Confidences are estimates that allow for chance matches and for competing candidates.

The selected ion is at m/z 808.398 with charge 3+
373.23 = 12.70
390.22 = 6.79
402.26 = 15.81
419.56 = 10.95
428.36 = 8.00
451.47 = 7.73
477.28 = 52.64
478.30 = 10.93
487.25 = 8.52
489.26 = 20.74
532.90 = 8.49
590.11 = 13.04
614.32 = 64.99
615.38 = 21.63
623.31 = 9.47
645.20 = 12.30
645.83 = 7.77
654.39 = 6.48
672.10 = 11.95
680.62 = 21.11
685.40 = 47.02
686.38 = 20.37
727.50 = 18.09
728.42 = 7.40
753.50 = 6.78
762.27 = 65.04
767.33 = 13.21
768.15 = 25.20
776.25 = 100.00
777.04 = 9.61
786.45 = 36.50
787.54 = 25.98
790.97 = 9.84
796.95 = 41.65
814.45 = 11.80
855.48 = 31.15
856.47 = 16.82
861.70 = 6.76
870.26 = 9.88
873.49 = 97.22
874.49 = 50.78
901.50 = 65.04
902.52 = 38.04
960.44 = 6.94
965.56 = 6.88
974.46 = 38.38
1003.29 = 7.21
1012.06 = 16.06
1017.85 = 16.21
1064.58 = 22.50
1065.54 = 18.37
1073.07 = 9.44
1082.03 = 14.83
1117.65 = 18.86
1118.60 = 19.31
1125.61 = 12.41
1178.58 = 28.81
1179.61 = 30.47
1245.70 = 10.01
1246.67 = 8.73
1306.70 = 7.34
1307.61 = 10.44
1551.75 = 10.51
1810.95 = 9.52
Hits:
#1 (+229.16)-GDSPVTSPFQNYSSIHSQSR [near certain, 99%]
Modified residues: a TMT 6/10/11-plex tag on the N-terminus
Chemical formula: C101[13C]4H160N29[15N]O36
Calculated mass: 2422.1716 Da
Share of listed intensity explained: 75%
Backbone bonds with an ion: 13 of 19
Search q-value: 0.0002
Measured neutral mass: 2422.172 Da
What each peak is:
y3 390.22
y4 477.28
y5 614.32
y7 814.45
y8 901.50
y8^2+ 451.47
y9 1064.58
y9^2+ 532.90
y10 1178.58
y10^2+ 590.11
y11 1306.70
y13^2+ 776.25
y15^2+ 870.26
b2 402.26
b3 489.26
b5 685.40
b6 786.45
b7 873.49
b9 1117.65
b10 1245.70
b10^2+ 623.31
b11^2+ 680.62
b12^2+ 762.27
b16^2+ 974.46
b17^2+ 1017.85
y3-17 373.23
y15-17^2+ 861.70
y18-17^2+ 1003.29
b7-18 855.48
y6 or y12^2+ 727.50
y4 isotope 478.30
y5 isotope 615.38
b5 isotope 686.38
b7-18 isotope 856.47
b7 isotope 874.49
y8 isotope 902.52
y9 isotope 1065.54
b10 isotope 1246.67

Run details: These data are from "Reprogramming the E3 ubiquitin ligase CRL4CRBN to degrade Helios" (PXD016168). The sample was taken from Homo sapiens. Sample details: run type: fraction series; strain: Jurkat; material: cells; health: T-cell acute lymphoblastic leukemia cell line; time: 4 hours; tmt channels: vehicle (DMSO) x3, ALV1 1 µM, ALV2 1 µM; fraction: 24. Proteolysis was carried out with trypsin. Fragment spectra were generated by CID and measured on Orbitrap Fusion Lumos. Low-resolution MS/MS; allow 0.5 m/z on fragment masses.